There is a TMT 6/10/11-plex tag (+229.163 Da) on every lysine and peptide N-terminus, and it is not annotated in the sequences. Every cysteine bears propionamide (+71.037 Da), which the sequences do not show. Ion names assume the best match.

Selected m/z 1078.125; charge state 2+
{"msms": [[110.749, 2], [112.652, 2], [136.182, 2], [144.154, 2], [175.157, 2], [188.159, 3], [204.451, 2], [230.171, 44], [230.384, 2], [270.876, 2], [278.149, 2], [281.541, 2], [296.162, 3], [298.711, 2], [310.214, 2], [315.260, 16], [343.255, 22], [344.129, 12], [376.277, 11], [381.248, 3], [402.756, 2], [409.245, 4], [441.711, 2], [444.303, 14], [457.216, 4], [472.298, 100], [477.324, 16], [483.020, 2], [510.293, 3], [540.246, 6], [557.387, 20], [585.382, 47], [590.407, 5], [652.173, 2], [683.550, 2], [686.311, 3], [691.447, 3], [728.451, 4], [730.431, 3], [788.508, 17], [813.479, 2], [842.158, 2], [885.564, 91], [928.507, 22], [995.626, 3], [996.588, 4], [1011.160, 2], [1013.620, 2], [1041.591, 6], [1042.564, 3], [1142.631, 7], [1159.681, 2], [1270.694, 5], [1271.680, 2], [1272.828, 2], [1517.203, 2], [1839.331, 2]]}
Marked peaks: 472.298 is b(2), 885.564 is y(6), 585.382 is b(3), 230.171 is whole tag, 343.255 is b(1), 928.507 is b(6), 557.387 is a(3), 788.508 is y(5), 315.260 is a(1), 477.324 is y(2), 444.303 is a(2), 344.129 is int(PMD), 376.277 is y(1), 1142.631 is b(8), 1041.591 is b(7), 590.407 is y(3), 1270.694 is b(9), 409.245 is int(PPTI), 996.588 is y(7)-NH3, 510.293 is int(PPTIT), 296.162 is int(PPT), 691.447 is y(4), 1013.620 is y(7), 813.479 is b(5), 278.149 is int(PPT-H2O)
Plausible peptides: {"IEIPMDLTQPPTITK": 0.99}
Formula: C92[13C]8H169N19[15N]2O28S | Intensity explained: 86% | Backbone bonds with an ion: 13 of 14 | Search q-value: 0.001 | Protein match: MKIAA0756 protein (Nfasc, Q6ZQ54) | Species: Mus musculus | Measured neutral mass: 2154.235 Da | Order not fixed by the main ion series: P4-M5

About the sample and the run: Sample organism: Mus musculus. The sample: material: brain myelin; mixed conditions: wild type and FA2H knockout at 6, 13 and 17 months. Proteolysis: trypsin. Measurements were performed with LTQ Orbitrap Velos as the instrument. Multiply charged fragments may be listed at their singly charged m/z, since the data were charge-deconvoluted.